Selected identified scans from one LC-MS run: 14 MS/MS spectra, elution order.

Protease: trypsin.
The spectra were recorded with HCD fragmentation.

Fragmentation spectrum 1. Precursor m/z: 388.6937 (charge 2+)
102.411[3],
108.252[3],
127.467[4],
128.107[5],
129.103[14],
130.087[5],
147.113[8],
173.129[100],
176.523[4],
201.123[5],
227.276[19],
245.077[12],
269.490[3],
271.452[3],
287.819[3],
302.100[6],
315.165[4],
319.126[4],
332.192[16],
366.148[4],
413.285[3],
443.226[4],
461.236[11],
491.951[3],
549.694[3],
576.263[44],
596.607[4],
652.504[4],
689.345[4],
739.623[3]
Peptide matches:
1) SLDEGQK, probability 99%
Measured neutral mass: 775.373 Da
Peak labels: 129.103 (y1-18), 130.087 (y1-17), 147.113 (y1), 173.129 (a2), 201.123 (b2), 245.077 (int. DE), 302.100 (int. DEG), 315.165 (y3-17), 332.192 (y3), 443.226 (y4-18), 461.236 (y4), 576.263 (y5), 689.345 (y6)

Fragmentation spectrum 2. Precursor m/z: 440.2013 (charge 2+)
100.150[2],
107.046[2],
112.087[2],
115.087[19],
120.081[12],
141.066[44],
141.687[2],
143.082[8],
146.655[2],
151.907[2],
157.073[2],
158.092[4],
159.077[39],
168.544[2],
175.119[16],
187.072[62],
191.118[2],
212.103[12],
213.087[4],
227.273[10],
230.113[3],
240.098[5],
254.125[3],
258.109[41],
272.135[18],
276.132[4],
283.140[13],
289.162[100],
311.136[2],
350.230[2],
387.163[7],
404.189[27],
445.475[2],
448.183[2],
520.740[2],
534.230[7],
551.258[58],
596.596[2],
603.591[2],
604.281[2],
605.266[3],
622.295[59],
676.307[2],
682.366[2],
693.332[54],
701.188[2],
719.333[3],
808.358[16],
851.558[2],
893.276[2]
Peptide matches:
1) ADAAFDNR, probability 99%
Measured neutral mass: 878.388 Da
Peak labels: 112.087 (Imm-R-17), 115.087 (int. AA-28), 120.081 (Imm-F), 143.082 (int. AA), 158.092 (y1-17), 159.077 (a2), 175.119 (y1), 187.072 (b2), 230.113 (a3), 240.098 (b3-18), 258.109 (b3), 272.135 (y2-17), 276.132 (y4(2+)), 289.162 (y2), 311.136 (b4-18), 387.163 (y3-17), 404.189 (y3), 448.183 (int. AFDN), 534.230 (y4-17), 551.258 (y4), 604.281 (y5-18), 605.266 (y5-17), 622.295 (y5), 676.307 (y6-17), 693.332 (y6), 808.358 (y7)

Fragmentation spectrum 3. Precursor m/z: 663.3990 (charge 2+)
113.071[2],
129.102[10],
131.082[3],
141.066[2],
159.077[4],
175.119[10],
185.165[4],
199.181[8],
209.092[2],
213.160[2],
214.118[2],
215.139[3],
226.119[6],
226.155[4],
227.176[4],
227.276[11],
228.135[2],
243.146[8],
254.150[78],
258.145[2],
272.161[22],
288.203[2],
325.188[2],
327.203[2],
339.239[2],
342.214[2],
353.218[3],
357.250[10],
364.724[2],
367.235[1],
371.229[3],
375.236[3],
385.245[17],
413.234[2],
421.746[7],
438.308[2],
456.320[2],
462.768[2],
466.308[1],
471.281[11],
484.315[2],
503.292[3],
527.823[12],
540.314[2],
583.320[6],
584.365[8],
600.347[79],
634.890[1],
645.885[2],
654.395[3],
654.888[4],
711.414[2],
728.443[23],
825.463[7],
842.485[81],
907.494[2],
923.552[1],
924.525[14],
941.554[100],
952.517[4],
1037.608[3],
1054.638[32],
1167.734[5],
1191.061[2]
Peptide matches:
1) GTLIVNKPQSLR, probability 99%
Measured neutral mass: 1324.783 Da
Peak labels: 131.082 (a2), 141.066 (b2-18), 159.077 (b2), 175.119 (y1), 185.165 (int. IV-28), 199.181 (int. LI-28), 213.160 (int. IV), 214.118 (int. VN), 215.139 (int. TL), 226.119 (int. PQ), 226.155 (int. KP), 227.176 (int. LI), 243.146 (int. NK), 254.150 (b3-18), 272.161 (b3), 288.203 (y2), 327.203 (int. IVN), 342.214 (int. VNK), 357.250 (a4), 364.724 (y6(2+)), 367.235 (b4-18), 375.236 (y3), 385.245 (b4), 413.234 (y7-17(2+)), 421.746 (y7(2+)), 456.320 (a5), 462.768 (y8-17(2+)), 466.308 (b5-18), 471.281 (y8(2+)), 484.315 (b5), 503.292 (y4), 527.823 (y9(2+)), 583.320 (y5-17), 584.365 (y10(2+)), 600.347 (y5), 634.890 (y11(2+)), 654.395 (p-18(2+)), 654.888 (p-17(2+)), 711.414 (y6-17), 728.443 (y6), 825.463 (y7-17), 842.485 (y7), 923.552 (y8-18), 924.525 (y8-17), 941.554 (y8), 1037.608 (y9-17), 1054.638 (y9), 1167.734 (y10)

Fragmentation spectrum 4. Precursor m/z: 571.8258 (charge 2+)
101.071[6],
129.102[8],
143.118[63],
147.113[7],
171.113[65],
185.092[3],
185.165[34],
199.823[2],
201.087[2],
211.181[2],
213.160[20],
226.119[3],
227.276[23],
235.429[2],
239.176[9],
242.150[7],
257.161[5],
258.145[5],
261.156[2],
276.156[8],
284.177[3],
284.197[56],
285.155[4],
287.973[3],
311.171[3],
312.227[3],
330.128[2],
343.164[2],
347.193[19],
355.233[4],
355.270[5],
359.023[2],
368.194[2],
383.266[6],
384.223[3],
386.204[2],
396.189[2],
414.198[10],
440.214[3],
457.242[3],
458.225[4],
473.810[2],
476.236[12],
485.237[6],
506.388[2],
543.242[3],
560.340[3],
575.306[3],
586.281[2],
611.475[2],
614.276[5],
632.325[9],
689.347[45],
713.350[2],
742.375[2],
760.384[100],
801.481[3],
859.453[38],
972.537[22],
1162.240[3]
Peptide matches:
1) AVLVAGGVEAEK, probability 99%
Measured neutral mass: 1141.637 Da
Peak labels: 129.102 (y1-18), 143.118 (a2), 147.113 (y1), 171.113 (b2), 185.165 (int. VL-28), 201.087 (int. EA), 213.160 (int. VL), 258.145 (y2-18), 276.156 (y2), 284.197 (b3), 285.155 (int. VAGG), 312.227 (int. VLV), 330.128 (int. EAE), 343.164 (int. GGVE), 347.193 (y3), 355.270 (a4), 383.266 (b4), 458.225 (y4-18), 476.236 (y4), 575.306 (y5), 632.325 (y6), 689.347 (y7), 742.375 (y8-18), 760.384 (y8), 859.453 (y9), 972.537 (y10)

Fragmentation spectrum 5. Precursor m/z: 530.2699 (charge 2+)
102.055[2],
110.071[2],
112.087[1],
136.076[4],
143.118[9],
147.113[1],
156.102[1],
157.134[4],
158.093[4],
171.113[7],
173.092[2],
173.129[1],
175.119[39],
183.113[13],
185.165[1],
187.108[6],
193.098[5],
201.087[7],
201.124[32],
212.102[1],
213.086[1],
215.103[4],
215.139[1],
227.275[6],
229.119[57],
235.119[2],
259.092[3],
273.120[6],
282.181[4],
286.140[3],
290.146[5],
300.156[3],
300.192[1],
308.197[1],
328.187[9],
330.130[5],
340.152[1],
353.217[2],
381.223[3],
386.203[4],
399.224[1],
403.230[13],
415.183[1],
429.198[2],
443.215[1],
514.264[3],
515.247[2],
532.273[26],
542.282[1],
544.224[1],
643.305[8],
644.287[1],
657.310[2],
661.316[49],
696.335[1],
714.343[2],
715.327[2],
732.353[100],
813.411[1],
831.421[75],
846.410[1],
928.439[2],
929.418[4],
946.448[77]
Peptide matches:
1) IDVAEELDR, probability 99%
Measured neutral mass: 1058.525 Da
Peak labels: 102.055 (Imm-E), 112.087 (Imm-R-17), 143.118 (int. VA-28), 158.093 (y1-17), 171.113 (int. VA), 173.092 (int. AE-28), 175.119 (y1), 187.108 (int. DV-28), 201.087 (int. AE), 201.124 (a2), 215.103 (int. DV), 229.119 (b2), 259.092 (int. EE), 273.120 (y2-17), 286.140 (int. DVA), 290.146 (y2), 300.156 (int. VAE), 300.192 (a3), 328.187 (b3), 330.130 (int. AEE), 386.203 (y3-17), 399.224 (b4), 403.230 (y3), 415.183 (int. DVAE), 429.198 (int. VAEE), 443.215 (int. AEEL), 514.264 (y4-18), 515.247 (y4-17), 532.273 (y4), 643.305 (y5-18), 644.287 (y5-17), 657.310 (b6), 661.316 (y5), 714.343 (y6-18), 715.327 (y6-17), 732.353 (y6), 813.411 (y7-18), 831.421 (y7), 928.439 (y8-18), 929.418 (y8-17), 946.448 (y8)

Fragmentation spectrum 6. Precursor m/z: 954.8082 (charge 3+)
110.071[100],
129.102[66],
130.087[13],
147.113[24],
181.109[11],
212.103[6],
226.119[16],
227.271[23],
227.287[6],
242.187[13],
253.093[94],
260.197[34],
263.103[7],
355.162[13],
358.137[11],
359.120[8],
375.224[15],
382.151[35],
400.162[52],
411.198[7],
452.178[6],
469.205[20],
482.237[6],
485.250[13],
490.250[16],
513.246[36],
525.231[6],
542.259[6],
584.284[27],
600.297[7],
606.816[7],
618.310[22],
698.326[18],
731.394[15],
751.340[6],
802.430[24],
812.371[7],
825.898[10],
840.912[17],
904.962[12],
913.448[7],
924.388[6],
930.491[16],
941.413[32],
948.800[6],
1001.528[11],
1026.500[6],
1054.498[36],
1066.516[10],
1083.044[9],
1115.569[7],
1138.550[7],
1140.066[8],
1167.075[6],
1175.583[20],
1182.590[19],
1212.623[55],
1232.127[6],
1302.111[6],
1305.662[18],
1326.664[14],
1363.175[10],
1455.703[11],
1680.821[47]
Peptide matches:
1) HDFIANGGELKPQENPNAQAIQDDLK, probability 99%
Measured neutral mass: 2861.403 Da
Peak labels: 110.071 (Imm-H), 129.102 (y1-18), 130.087 (y1-17), 147.113 (y1), 212.103 (int. NP), 226.119 (int. PQ), 242.187 (y2-18), 253.093 (b2), 260.197 (y2), 263.103 (int. DF), 355.162 (int. PQE), 358.137 (int. NGGE), 359.120 (int. QDD), 375.224 (y3), 382.151 (b3-18), 400.162 (b3), 411.198 (int. PNAQ), 469.205 (int. PQEN), 482.237 (int. PNAQA), 485.250 (a4), 490.250 (y4), 513.246 (b4), 584.284 (b5), 600.297 (y5-18), 606.816 (y11(2+)), 618.310 (y5), 698.326 (b6), 731.394 (y6), 802.430 (y7), 812.371 (b8), 825.898 (b15(2+)), 840.912 (y15(2+)), 904.962 (y16(2+)), 924.388 (b9-17), 930.491 (y8), 941.413 (b9), 948.800 (p-18(3+)), 1001.528 (y9), 1026.500 (a10), 1054.498 (b10), 1066.516 (b20(2+)), 1083.044 (y20(2+)), 1115.569 (y10), 1140.066 (y21(2+)), 1167.075 (y22-17(2+)), 1175.583 (y22(2+)), 1182.590 (b11), 1212.623 (y11), 1232.127 (y23(2+)), 1302.111 (b24(2+)), 1305.662 (y24(2+)), 1326.664 (y12), 1363.175 (y25(2+)), 1455.703 (y13), 1680.821 (y15)

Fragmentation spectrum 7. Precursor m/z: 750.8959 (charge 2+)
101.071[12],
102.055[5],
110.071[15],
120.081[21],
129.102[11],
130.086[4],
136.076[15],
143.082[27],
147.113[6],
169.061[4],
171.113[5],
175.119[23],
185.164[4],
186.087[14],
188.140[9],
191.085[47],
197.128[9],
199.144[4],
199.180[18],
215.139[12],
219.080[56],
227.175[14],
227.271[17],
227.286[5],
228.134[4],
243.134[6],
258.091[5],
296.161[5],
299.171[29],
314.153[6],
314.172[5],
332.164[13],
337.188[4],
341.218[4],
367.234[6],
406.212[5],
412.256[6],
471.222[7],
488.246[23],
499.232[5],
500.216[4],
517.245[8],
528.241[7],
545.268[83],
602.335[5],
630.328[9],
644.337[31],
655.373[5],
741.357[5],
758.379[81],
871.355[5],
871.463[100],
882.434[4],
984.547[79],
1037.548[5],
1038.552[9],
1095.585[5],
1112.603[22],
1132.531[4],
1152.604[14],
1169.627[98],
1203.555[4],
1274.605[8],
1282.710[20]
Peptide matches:
1) SMIGQLLNVGPSER, probability 99%
Measured neutral mass: 1499.777 Da
Peak labels: 101.071 (Imm-Q), 102.055 (Imm-E), 171.113 (int. IG), 175.119 (y1), 186.087 (int. GQ), 191.085 (a2), 199.180 (int. LL-28), 219.080 (b2), 227.175 (int. LL), 228.134 (int. LN), 299.171 (int. IGQ), 314.153 (b3-18), 332.164 (b3), 341.218 (int. LLN), 412.256 (int. IGQL), 471.222 (y4-17), 488.246 (y4), 499.232 (b5-18), 500.216 (b5-17), 517.245 (b5), 528.241 (y5-17), 545.268 (y5), 602.335 (a6), 630.328 (b6), 644.337 (y6), 741.357 (y7-17), 758.379 (y7), 871.463 (y8), 984.547 (y9), 1095.585 (y10-17), 1112.603 (y10), 1152.604 (y11-17), 1169.627 (y11), 1282.710 (y12)

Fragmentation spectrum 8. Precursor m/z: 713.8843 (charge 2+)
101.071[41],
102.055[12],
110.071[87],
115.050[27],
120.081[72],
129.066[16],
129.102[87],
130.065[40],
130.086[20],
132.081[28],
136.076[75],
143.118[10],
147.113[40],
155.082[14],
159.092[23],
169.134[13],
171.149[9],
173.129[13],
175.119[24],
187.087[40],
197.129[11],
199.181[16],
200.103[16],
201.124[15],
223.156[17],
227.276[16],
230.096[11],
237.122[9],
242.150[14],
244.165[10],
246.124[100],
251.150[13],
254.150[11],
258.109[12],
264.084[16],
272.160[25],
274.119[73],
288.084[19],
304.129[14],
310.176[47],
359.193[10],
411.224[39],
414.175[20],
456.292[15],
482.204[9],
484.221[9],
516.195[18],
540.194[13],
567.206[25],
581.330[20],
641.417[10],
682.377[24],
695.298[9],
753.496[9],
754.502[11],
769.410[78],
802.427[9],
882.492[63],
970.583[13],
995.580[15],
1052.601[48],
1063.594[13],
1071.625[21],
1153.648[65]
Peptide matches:
1) SWTGLISTGITYK, probability 99%
Measured neutral mass: 1425.754 Da
Peak labels: 129.102 (y1-18), 130.086 (y1-17), 136.076 (Imm-Y), 147.113 (y1), 159.092 (Imm-W), 173.129 (int. IS-28), 201.124 (int. IS), 246.124 (a2), 254.150 (int. TGL-18), 272.160 (int. TGL), 274.119 (b2), 310.176 (y2), 359.193 (int. ISTG), 411.224 (y3), 414.175 (b4-18), 581.330 (y5), 682.377 (y6), 769.410 (y7), 882.492 (y8), 995.580 (y9), 1052.601 (y10), 1153.648 (y11)

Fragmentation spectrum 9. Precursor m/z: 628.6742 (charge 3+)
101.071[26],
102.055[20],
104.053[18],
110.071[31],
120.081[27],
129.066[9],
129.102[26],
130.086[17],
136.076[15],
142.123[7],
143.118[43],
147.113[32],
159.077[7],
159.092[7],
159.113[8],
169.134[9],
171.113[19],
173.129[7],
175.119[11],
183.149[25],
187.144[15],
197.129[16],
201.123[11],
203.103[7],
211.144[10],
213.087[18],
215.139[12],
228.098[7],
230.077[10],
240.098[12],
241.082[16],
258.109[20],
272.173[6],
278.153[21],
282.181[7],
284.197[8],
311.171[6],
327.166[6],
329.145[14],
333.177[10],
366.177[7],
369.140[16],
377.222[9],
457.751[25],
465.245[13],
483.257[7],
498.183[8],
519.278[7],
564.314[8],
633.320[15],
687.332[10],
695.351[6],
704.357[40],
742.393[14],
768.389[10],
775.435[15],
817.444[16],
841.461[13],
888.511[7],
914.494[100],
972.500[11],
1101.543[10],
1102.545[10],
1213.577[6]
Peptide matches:
1) GLISASVDNLPIANSVADK, probability 99%
Measured neutral mass: 1883.001 Da
Peak labels: 129.102 (y1-18), 130.086 (y1-17), 143.118 (a2), 147.113 (y1), 171.113 (b2), 282.181 (int. PIA), 284.197 (b3), 329.145 (int. VDN), 333.177 (y3), 457.751 (y9(2+)), 483.257 (int. PIANS), 519.278 (y5), 633.320 (y6), 687.332 (y7-17), 704.357 (y7), 817.444 (y8), 914.494 (y9)

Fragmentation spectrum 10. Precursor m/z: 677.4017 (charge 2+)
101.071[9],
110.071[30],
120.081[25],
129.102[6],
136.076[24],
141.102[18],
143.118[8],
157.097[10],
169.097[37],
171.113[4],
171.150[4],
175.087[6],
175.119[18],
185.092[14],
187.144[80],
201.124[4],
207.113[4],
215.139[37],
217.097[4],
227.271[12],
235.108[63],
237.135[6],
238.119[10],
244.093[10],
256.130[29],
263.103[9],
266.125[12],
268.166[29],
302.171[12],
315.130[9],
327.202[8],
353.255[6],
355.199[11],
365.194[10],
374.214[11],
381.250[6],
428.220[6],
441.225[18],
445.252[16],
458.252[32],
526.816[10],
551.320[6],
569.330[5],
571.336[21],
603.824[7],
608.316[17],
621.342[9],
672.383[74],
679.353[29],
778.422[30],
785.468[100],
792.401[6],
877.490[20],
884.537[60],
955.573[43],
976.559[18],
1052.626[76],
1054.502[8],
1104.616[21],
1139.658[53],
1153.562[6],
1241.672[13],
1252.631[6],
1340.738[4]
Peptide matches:
1) TLSPAVITLPWR, probability 99%
Measured neutral mass: 1352.789 Da
Peak labels: 141.102 (int. PA-28), 143.118 (int. AV-28), 157.097 (int. SP-28), 169.097 (int. PA), 171.113 (int. AV), 175.119 (y1), 185.092 (int. SP), 187.144 (a2), 201.124 (int. LS), 215.139 (b2), 238.119 (int. SPA-18), 256.130 (int. SPA), 268.166 (int. PAV), 302.171 (b3), 355.199 (int. SPAV), 381.250 (int. PAVI), 441.225 (y3-17), 458.252 (y3), 526.816 (y9(2+)), 551.320 (b6-18), 569.330 (b6), 571.336 (y4), 672.383 (y5), 785.468 (y6), 884.537 (y7), 955.573 (y8), 1052.626 (y9), 1139.658 (y10)
Likely also present: DFNEALVHQVVVAYAAGAR, charge 3, m/z 677.36; its peaks: 263.103 (b2), 374.214 (y4), 445.252 (y5), 608.316 (y6), 679.353 (y7), 778.422 (y8), 877.490 (y9), 976.559 (y10), 1054.502 (b9), 1104.616 (y11), 1153.562 (b10), 1241.672 (y12), 1252.631 (b11), 1340.738 (y13)

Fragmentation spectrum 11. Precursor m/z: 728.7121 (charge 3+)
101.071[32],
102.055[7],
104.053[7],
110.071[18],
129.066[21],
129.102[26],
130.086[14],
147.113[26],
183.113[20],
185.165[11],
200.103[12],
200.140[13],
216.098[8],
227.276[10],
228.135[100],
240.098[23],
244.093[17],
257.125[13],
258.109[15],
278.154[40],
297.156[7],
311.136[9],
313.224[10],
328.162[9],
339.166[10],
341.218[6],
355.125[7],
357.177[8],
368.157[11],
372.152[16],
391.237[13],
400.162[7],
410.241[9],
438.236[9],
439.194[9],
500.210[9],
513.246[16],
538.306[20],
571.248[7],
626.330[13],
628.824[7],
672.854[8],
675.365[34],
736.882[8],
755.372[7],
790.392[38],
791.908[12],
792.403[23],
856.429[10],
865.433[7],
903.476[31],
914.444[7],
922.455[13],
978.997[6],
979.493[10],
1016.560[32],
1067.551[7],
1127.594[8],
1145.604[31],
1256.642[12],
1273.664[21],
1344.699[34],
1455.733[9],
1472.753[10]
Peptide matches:
1) AGVLNEQQAQELIDHFIMK, probability 99%
Measured neutral mass: 2183.114 Da
Peak labels: 101.071 (a2), 102.055 (Imm-E), 104.053 (Imm-M), 110.071 (Imm-H), 129.066 (b2), 129.102 (y1-18), 130.086 (y1-17), 147.113 (y1), 200.103 (int. QA), 200.140 (a3), 216.098 (int. NE-28), 228.135 (b3), 240.098 (int. EQ-18), 244.093 (int. NE), 257.125 (int. QQ), 258.109 (int. EQ), 278.154 (y2), 313.224 (a4), 328.162 (int. QQA), 339.166 (int. LNE-18), 341.218 (b4), 357.177 (int. LNE), 372.152 (int. NEQ), 391.237 (y3), 400.162 (int. DHF), 438.236 (b5-17), 500.210 (int. NEQQ), 513.246 (int. IDHF), 538.306 (y4), 628.824 (y10-17(2+)), 672.854 (y11(2+)), 675.365 (y5), 736.882 (y12(2+)), 790.392 (y6), 791.908 (y13-18(2+)), 792.403 (y13-17(2+)), 856.429 (y14-18(2+)), 865.433 (y14(2+)), 903.476 (y7), 922.455 (y15(2+)), 978.997 (y16(2+)), 979.493 (y16(2+) iso1), 1016.560 (y8), 1127.594 (y9-18), 1145.604 (y9), 1256.642 (y10-17), 1273.664 (y10), 1344.699 (y11), 1455.733 (y12-17), 1472.753 (y12)

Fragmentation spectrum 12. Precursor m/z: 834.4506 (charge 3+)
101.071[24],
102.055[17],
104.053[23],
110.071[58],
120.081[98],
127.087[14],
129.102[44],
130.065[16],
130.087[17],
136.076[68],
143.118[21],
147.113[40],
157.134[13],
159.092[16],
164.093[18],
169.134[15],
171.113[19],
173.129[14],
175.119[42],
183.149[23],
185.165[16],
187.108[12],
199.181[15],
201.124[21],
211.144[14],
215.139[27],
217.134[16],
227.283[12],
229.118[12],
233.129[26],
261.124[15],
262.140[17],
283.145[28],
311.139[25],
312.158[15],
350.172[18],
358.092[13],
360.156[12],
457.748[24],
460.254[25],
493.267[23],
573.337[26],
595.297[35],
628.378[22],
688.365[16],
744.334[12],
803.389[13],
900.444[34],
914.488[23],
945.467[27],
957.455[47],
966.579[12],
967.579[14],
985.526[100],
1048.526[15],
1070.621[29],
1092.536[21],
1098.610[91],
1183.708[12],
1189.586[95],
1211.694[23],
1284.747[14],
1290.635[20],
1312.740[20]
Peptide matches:
1) ATNLRGVMAALLTPFDQQQALDK, probability 90%
Measured neutral mass: 2500.330 Da
Peak labels: 101.071 (Imm-Q), 104.053 (Imm-M), 120.081 (Imm-F), 129.102 (y1-18), 130.087 (y1-17), 147.113 (y1), 201.124 (int. LD-28), 215.139 (int. LT), 229.118 (int. LD), 262.140 (y2), 360.156 (int. PFD), 457.748 (b9(2+)), 493.267 (b10(2+)), 595.297 (y10(2+)), 744.334 (int. PFDQQQ), 914.488 (b9), 945.467 (y8), 985.526 (b10), 1070.621 (a11), 1092.536 (y9), 1098.610 (b11), 1189.586 (y10), 1211.694 (b12), 1284.747 (a13), 1290.635 (y11), 1312.740 (b13)

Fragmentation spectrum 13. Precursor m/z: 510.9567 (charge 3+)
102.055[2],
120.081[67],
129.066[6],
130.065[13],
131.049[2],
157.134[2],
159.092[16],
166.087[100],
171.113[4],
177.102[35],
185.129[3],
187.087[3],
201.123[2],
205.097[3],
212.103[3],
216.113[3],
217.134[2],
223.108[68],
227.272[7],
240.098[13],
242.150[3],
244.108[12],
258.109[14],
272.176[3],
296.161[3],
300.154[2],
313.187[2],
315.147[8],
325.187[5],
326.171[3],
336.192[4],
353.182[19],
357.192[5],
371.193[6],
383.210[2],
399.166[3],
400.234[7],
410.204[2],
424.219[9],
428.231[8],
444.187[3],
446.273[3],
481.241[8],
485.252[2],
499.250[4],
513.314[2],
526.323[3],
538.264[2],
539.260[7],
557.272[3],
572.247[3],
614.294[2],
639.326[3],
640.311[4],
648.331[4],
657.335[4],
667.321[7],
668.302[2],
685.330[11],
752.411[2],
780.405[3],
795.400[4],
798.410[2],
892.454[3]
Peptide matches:
1) IDLALLPFSDALSR, probability 90%
Measured neutral mass: 1529.848 Da
Peak labels: 120.081 (Imm-F), 201.123 (a2), 446.273 (y4), 526.323 (b5), 648.331 (y6), 795.400 (y7), 892.454 (y8)

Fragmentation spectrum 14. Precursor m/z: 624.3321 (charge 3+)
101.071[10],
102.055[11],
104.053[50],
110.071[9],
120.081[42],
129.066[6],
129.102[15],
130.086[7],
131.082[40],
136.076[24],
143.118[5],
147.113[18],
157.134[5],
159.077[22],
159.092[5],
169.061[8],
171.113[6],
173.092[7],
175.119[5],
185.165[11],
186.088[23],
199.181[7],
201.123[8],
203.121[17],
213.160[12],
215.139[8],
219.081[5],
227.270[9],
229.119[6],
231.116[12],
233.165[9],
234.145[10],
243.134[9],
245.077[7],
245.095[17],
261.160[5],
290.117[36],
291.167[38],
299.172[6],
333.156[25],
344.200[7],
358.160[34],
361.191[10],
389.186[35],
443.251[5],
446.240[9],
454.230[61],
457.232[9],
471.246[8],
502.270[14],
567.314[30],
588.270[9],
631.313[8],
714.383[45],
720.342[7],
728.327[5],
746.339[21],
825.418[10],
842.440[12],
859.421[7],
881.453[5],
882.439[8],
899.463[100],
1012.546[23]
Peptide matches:
1) SAMVLEDLIGQFLYGSK, probability 90%
Measured neutral mass: 1869.974 Da
Peak labels: 101.071 (Imm-Q), 102.055 (Imm-E), 104.053 (Imm-M), 120.081 (Imm-F), 129.102 (y1-18), 130.086 (y1-17), 131.082 (a2), 136.076 (Imm-Y), 143.118 (int. IG-28), 147.113 (y1), 159.077 (b2), 171.113 (int. IG), 185.165 (int. VL-28), 186.088 (int. GQ), 201.123 (int. DL-28), 203.121 (int. MV-28), 213.160 (int. VL), 215.139 (int. LE-28), 229.119 (int. DL), 231.116 (int. MV), 233.165 (int. FL-28), 234.145 (y2), 243.134 (int. LE), 245.077 (int. ED), 261.160 (int. FL), 290.117 (b3), 291.167 (y3), 299.172 (int. IGQ), 333.156 (int. GQF), 344.200 (int. MVL), 358.160 (int. LED), 361.191 (a4), 389.186 (b4), 446.240 (int. IGQF), 454.230 (y4), 457.232 (int. VLED), 471.246 (int. LEDL), 502.270 (b5), 567.314 (y5), 631.313 (b6), 714.383 (y6), 728.327 (b7-18), 746.339 (b7), 825.418 (y7-17), 842.440 (y7), 859.421 (b8), 881.453 (y8-18), 882.439 (y8-17), 899.463 (y8), 1012.546 (y9)